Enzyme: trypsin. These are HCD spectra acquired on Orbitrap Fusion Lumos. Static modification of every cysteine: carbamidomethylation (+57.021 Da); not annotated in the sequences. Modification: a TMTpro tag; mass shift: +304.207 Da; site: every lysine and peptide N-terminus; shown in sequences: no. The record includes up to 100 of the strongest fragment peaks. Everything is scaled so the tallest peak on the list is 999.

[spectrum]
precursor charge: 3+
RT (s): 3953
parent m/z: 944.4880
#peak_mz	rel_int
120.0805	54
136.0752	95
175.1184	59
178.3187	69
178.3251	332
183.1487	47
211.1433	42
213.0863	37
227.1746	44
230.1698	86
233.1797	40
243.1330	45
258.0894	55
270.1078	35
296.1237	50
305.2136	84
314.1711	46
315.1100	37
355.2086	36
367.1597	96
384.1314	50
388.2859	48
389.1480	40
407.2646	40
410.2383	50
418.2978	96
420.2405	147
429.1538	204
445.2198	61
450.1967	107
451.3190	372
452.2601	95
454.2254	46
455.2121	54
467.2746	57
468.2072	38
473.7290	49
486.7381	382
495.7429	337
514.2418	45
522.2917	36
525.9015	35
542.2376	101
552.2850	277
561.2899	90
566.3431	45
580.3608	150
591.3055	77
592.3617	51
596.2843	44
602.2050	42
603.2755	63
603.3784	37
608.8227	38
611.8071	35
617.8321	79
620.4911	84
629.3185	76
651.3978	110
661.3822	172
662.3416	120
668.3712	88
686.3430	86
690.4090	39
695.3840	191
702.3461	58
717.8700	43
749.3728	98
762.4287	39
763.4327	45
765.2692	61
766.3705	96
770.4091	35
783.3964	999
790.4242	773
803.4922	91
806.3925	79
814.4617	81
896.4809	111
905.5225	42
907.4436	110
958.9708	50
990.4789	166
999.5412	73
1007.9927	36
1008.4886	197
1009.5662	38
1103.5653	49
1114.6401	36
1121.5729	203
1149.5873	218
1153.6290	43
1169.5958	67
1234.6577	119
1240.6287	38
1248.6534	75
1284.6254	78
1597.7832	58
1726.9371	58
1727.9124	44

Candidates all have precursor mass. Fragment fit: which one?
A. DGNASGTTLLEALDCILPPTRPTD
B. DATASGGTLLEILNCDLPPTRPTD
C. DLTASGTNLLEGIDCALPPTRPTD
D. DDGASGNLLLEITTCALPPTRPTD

A fits best.

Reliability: 90%
Peak annotations: 305.2136 cleaved tag, 314.1711 internal LEA, 355.2086 internal PTR, 389.1480 internal LDC, 420.2405 b1, 452.2601 internal PPTR, 591.3055 b3, 662.3416 b4, 686.3430 y6, 749.3728 b5, 766.3705 y7-NH3, 783.3964 y7, 806.3925 b6, 896.4809 y8, 907.4436 b7, 990.4789 b8-H2O, 1008.4886 b8, 1009.5662 y9, 1103.5653 b9-H2O, 1121.5729 b9, 1169.5958 y10, 1234.6577 b10, 1284.6254 y11, 1597.7832 y14